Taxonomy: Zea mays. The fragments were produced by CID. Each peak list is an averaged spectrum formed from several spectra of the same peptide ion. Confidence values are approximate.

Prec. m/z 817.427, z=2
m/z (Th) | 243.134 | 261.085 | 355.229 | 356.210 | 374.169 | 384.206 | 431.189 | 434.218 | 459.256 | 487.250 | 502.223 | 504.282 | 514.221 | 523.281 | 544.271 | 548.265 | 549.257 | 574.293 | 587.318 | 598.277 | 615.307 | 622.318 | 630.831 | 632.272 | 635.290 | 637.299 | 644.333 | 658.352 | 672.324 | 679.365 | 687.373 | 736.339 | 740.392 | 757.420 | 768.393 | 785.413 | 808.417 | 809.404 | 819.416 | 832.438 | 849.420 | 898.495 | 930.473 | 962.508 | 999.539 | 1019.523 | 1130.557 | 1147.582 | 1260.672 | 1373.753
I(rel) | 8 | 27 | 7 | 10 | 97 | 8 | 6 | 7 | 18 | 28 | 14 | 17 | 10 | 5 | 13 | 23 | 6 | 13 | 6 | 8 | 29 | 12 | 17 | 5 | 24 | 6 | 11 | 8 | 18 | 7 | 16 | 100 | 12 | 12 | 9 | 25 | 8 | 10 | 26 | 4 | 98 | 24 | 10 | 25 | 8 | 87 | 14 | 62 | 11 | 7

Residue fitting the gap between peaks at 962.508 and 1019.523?
It works out to 57.015, which fits glycine (G) (residue mass 57.021).

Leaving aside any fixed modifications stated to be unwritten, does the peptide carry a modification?
No, none to report.

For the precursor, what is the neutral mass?
1632.839 Da, the result of (m/z minus 1.00728) times 2.

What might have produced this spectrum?
MELLQGLITSNTDAK
Confidence: confident

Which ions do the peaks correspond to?
434.218 (y_4), 548.265 (y_5 +N), 635.290 (y_6 +S), 736.339 (y_7 +T), 849.420 (y_8 +I), 962.508 (y_9 +L), 1019.523 (y_10 +G), 1147.582 (y_11 +Q), 574.293 (y_11++), 1260.672 (y_12 +L), 630.831 (y_12++), 1373.753 (y_13 +L), 687.373 (y_13++), 261.085 (b_2 +ME), 374.169 (b_3 +L), 487.250 (b_4 +L), 615.307 (b_5 +Q), 672.324 (b_6 +G), 785.413 (b_7 +L), 898.495 (b_8 +I), 999.539 (b_9 +T), 1130.557 (y_11-NH3), 622.318 (y_12-NH3++), 598.277 (b_5-NH3), 768.393 (b_7-NH3), 459.256 (a_4), 587.318 (a_5), 644.333 (a_6), 757.420 (a_7), 808.417 (p-H2O++), 243.134 (EL internal), 355.229 (LLQ internal), 356.210 (ELL internal)

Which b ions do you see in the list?
b2, b3, b4, b5, b6, b7, b8 and b9.

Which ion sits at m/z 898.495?
Ion b_8 is the peak at m/z 898.495: the first 8 residues (MELLQGLI), charge 1+.